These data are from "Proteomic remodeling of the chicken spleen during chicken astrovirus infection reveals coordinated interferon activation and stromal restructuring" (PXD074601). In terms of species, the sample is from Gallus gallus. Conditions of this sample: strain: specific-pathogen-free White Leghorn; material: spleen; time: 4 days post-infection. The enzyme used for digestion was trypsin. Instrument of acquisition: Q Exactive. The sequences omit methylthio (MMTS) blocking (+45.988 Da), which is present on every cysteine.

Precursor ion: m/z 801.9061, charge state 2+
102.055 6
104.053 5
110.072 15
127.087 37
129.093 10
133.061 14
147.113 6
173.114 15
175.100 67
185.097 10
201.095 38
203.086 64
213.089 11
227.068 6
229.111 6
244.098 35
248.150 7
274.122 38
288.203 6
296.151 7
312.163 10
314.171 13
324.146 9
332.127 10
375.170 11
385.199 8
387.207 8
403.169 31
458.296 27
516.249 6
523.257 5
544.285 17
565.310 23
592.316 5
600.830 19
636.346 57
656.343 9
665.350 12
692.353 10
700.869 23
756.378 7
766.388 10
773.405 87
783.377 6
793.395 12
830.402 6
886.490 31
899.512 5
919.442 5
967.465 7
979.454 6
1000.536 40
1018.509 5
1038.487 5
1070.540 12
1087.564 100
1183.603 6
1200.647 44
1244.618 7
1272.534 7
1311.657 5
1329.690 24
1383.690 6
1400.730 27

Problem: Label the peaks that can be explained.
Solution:
288.20	y2
565.31	y4
636.35	y5
773.41	y6
886.49	y7
1000.54	y8
1087.56	y9
544.29	y9^2
1200.65	y10
600.83	y10^2
1329.69	y11
665.35	y11^2
1400.73	y12
700.87	y12^2
766.39	y13^2
203.09	b2
274.12	b3
403.17	b4
516.25	b5
830.40	b8
967.47	b9
756.38	y6-NH3
1070.54	y9-NH3
592.32	y10-NH3^2
656.34	y11-H2O^2
1383.69	y12-NH3
692.35	y12-NH3^2
375.17	a4
793.40	precursor-NH3^2
314.17	internal AEL
332.13	internal MAE
102.06	imm E
104.05	imm M
110.07	imm H

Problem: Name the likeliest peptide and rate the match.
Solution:
- AMAELSNLHAYNLR (prob. 99%)

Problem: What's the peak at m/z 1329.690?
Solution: The m/z 1329.690 peak is y11, meaning the last 11 residues (ELSNLHAYNLR), charge 1+.

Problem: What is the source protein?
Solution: Hemoglobin subunit alpha-D (HBAD, P02001), residues 79 to 92.

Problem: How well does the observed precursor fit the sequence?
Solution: The calculated m/z comes out at 801.9065, for an error of -0.5 ppm.

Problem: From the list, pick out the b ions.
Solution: b2, b3, b4, b5, b8 and b9.